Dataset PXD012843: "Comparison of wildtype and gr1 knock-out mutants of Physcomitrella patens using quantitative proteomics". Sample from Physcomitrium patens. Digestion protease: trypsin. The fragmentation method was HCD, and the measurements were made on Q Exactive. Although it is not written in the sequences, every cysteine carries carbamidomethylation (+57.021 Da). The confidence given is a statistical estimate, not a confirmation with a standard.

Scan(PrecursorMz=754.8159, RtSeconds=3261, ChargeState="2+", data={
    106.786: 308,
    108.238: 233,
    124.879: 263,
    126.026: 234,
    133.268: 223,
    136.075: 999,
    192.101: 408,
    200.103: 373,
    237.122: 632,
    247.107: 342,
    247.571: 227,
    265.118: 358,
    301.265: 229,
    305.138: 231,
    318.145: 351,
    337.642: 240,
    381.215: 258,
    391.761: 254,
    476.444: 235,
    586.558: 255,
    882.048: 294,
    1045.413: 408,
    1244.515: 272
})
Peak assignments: 381.215 y3 +AYK; 1045.413 y9; 1244.515 y11 +AQ; 265.118 b2 +YT; 247.107 b2-H2O; 318.145 b3-H2O; 237.122 a2; 200.103 int(AQ); 136.075 immonium Y
Best candidate: YTAQGM(+15.99)SEEDAYK
Conf.: 90%
Modifications: oxidation on M6
Mass error: +2.4 ppm
Cleavages seen: 3 of 12
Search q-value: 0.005
From protein: Ketol-acid reductoisomerase, chloroplastic (LOC112296085, A9TQQ1)
Residues: 333-345
Protein's organism: Physcomitrium patens
Order not fixed by the main ion series: Y1-T2, A3-Q4, G5-D10, A11-K13